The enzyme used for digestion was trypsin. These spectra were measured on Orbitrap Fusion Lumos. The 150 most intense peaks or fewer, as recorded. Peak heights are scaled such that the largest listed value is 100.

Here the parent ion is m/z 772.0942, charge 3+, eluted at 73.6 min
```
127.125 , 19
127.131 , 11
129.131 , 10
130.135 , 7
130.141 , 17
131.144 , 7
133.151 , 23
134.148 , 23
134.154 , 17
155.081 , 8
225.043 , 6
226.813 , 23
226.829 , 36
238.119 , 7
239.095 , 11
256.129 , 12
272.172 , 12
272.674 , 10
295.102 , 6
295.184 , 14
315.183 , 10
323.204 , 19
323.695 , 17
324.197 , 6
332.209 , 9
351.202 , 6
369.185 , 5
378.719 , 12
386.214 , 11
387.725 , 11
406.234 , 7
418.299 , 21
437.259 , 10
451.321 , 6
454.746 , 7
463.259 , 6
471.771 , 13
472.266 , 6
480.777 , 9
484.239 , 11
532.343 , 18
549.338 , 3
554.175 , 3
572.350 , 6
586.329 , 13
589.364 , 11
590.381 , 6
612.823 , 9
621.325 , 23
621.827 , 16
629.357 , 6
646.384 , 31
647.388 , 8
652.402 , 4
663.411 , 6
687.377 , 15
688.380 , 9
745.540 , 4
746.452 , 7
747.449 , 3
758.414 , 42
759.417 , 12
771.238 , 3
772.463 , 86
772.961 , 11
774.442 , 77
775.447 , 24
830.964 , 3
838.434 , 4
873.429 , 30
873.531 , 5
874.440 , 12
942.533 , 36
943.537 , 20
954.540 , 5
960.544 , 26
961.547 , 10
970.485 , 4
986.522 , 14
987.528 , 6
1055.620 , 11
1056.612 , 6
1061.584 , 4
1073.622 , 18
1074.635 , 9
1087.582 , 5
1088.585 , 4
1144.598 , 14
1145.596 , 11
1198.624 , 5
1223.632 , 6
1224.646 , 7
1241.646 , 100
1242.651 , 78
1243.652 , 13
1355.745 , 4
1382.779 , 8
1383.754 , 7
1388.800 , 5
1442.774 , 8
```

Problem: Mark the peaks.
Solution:
- 127.125: reporter
- 127.131: reporter
- 129.131: reporter
- 130.135: reporter
- 130.141: reporter
- 131.144: reporter
- 133.151: reporter
- 134.148: reporter
- 134.154: reporter
- 155.081: int PG
- 238.119: int PGT-H2O
- 256.129: int PGT
- 272.172: y2
- 369.185: y3-NH3
- 386.214: y3
- 418.299: b1
- 484.239: int PGTLD
- 532.343: b2
- 586.329: y5
- 589.364: b3
- 612.823: y12-NH3 2+
- 621.325: y12 2+
- 621.827: y12 2+ M+1
- 629.357: b4-NH3
- 646.384: b4
- 647.388: b4 M+1
- 687.377: y6
- 688.380: y6 M+1
- 746.452: a5
- 747.449: a5 M+1
- 758.414: y7
- 759.417: y7 M+1
- 774.442: b5
- 775.447: b5 M+1
- 873.429: y8
- 874.440: y8 M+1
- 942.533: b7-H2O
- 943.537: b7-H2O M+1
- 960.544: b7
- 961.547: b7 M+1
- 986.522: y9
- 987.528: y9 M+1
- 1055.620: b8-H2O
- 1073.622: b8
- 1074.635: b8 M+1
- 1087.582: y10
- 1088.585: y10 M+1
- 1144.598: y11
- 1145.596: y11 M+1
- 1223.632: y12-H2O
- 1241.646: y12
- 1242.651: y12 M+1
- 1243.652: y12 M+2

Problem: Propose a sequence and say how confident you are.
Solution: (+304.21)-LNGGQVSLPGTLDATSINPR
Certainty: secure, 99%

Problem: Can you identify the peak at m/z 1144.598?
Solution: At m/z 1144.598 the ion is y11, which denotes the last 11 residues (GTLDATSINPR), charge 1+.

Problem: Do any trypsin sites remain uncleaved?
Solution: Missed sites: 0.